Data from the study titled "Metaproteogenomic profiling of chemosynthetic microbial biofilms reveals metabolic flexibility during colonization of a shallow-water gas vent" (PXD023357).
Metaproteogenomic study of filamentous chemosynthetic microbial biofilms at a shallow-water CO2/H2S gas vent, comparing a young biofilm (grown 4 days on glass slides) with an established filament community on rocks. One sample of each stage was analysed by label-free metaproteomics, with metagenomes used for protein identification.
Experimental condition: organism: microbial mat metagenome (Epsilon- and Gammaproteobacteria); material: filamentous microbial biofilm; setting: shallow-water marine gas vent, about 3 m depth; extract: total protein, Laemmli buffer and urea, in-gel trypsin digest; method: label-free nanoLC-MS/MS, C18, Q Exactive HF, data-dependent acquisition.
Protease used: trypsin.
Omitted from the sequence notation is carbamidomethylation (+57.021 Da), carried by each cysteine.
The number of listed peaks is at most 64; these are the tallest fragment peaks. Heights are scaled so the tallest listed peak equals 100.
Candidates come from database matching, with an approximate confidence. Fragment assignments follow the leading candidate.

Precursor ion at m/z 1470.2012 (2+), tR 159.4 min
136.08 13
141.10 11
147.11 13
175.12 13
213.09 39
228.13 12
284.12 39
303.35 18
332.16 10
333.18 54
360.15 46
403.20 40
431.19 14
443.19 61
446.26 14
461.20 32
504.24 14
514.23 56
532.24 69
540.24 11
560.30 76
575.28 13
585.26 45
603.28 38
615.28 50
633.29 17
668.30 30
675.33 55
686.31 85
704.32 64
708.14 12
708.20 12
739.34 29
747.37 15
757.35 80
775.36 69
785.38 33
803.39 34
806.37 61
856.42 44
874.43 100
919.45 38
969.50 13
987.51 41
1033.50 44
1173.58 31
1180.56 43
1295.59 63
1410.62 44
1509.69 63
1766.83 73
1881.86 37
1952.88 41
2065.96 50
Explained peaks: 147.11 = y1, 213.09 = b2, 228.13 = internal NL, 332.16 = a3, 333.18 = y3, 360.15 = b3, 443.19 = b4-H2O, 446.26 = y4, 461.20 = b4, 504.24 = a5, 514.23 = b5-H2O, 532.24 = b5, 560.30 = y5, 615.28 = b6-H2O, 633.29 = b6, 675.33 = y6, 686.31 = b7-H2O, 704.32 = b7, 785.38 = b8-H2O, 803.39 = b8, 969.50 = b10-H2O, 987.51 = b10, 1952.88 = y17
Proposed peptide: PDFTATAVLADGQIVEDFNLM[Oxidation]DNLGEK
Chance of being right: 0.85
Could also be: PDFTATAVALDGQIVEDFNLM[Oxidation]DNLGEK (confidence 0.10)
The order of two neighbouring residues is in doubt.
Elemental formula: C128H199N31O46S; Monoisotopic mass: 2938.3906 Da; Error: -0.9 ppm; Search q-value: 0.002; Residues the ladder does not order: P1-D2, L9-A10, D11-M21, G25-E26